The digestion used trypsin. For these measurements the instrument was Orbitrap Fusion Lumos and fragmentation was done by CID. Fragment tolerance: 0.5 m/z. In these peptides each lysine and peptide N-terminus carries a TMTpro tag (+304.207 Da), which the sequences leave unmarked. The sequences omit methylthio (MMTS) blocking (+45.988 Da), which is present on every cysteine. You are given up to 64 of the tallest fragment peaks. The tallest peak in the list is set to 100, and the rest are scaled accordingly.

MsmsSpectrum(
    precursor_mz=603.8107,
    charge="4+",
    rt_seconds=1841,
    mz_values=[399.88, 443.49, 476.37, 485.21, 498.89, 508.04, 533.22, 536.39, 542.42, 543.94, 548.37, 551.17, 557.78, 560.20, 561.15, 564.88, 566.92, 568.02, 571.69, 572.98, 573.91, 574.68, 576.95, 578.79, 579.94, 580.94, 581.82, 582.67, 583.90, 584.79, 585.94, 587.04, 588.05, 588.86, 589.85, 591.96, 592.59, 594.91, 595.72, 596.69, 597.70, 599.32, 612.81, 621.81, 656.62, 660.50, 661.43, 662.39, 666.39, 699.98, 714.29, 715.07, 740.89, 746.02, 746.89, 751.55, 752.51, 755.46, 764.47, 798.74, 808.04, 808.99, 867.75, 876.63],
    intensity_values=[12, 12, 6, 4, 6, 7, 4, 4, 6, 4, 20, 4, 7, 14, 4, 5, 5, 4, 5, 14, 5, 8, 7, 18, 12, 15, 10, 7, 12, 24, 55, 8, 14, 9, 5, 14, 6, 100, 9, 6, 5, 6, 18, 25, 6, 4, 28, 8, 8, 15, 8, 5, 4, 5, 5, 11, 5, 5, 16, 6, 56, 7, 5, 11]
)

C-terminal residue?
Arginine (R).

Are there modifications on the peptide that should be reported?
No modifications to list.

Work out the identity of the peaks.
399.88 b5^2, 443.49 b6^2, 548.37 b3, 584.79 y14^3, 588.05 y9^2, 661.43 b4, 662.39 b4 M+1, 699.98 y11^2, 764.47 y12^2, 808.04 y13^2, 876.63 y14^2

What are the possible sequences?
{"TAALHSESHTERDQEIQR": "confident"}

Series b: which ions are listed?
b3, b4, b5 and b6.

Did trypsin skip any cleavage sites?
No cut occurred after R12, so the count is 1.

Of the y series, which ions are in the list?
y9, y11, y12, y13 and y14.